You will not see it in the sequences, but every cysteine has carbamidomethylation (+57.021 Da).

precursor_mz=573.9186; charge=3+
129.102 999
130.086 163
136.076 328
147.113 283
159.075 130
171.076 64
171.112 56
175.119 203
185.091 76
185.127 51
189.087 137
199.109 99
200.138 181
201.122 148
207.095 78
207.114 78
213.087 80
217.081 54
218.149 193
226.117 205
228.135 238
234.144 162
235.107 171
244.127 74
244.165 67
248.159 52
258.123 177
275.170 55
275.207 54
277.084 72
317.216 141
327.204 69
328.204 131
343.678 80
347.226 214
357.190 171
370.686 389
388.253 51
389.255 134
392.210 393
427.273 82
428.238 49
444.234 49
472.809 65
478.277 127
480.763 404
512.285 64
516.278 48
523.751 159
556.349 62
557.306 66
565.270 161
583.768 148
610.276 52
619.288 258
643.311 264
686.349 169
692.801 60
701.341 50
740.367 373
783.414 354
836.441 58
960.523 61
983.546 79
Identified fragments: y2 +TS 207.095; b2 +DK 244.127; b11(2+) 583.768; b12(2+) +A 619.288; b13(2+) +M[Oxidation] 692.801; y2-18 189.087; b2-18 226.117; b12-18(2+) 610.276; immonium Y 136.076
Top candidate: DKGKYSEESAAAM[Oxidation]ETS (very likely)
Modifications: oxidation on M13
Chemical formula: C69H110N18O31S
Theoretical neutral mass: 1718.7305 Da
Mass error: +2.0 ppm
Matched intensity: 14%
Bonds covered: 5 of 15
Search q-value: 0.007
Source protein: KOW domain-containing protein (100119535, A0A7M7G558)
Position in protein: 133-148

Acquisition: The sample material stems from Nasonia vitripennis. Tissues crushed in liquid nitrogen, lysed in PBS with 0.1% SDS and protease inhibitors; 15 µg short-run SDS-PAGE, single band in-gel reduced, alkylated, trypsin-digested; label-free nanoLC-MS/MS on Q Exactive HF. The sample was digested using trypsin. Run on Q Exactive HF.